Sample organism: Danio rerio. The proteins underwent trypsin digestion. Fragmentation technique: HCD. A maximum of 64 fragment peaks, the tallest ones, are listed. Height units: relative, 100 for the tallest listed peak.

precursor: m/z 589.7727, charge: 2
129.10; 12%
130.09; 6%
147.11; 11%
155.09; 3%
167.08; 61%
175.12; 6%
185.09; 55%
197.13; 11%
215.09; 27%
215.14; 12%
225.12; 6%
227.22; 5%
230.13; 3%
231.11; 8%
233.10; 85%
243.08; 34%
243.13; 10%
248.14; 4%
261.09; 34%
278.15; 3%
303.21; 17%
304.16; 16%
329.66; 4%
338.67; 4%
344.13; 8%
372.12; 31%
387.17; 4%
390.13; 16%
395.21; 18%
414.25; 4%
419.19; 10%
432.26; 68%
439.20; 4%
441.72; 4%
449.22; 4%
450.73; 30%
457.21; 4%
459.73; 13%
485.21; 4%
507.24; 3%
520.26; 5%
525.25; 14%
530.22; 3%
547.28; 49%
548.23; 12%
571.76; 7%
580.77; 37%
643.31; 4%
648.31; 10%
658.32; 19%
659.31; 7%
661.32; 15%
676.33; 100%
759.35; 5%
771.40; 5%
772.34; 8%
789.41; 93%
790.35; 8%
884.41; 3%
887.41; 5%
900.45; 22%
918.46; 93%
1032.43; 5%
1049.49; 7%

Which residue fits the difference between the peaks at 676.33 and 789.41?
The spacing of 113.08 matches leucine or isoleucine (L/I), whose residue mass is 113.08.

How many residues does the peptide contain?
A total of 9 residues.

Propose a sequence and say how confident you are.
EMELEDERK
P(correct): 99%
Runners-up: n/a

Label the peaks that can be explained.
129.10 y1-H2O | 130.09 y1-NH3 | 147.11 y1 | 215.14 EL-CO internal | 225.12 EL-H2O internal | 233.10 a2 | 243.08 b2-H2O | 243.13 EL internal | 261.09 b2 | 303.21 y2 | 329.66 y5-H2O 2+ | 338.67 y5 2+ | 372.12 b3-H2O | 390.13 b3 | 395.21 y6 2+ | 414.25 y3-H2O | 432.26 y3 | 450.73 y7-H2O 2+ | 459.73 y7 2+ | 485.21 b4-H2O | 525.25 y8 2+ | 530.22 EDER internal | 547.28 y4 | 580.77 precursor-H2O 2+ | 658.32 y5-H2O | 676.33 y5 | 771.40 y6-H2O | 789.41 y6 | 900.45 y7-H2O | 918.46 y7 | 1032.43 b8 | 1049.49 y8

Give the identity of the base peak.
m/z: 676.33 | Ion: y5 | Description: the last 5 residues (EDERK), charge 1+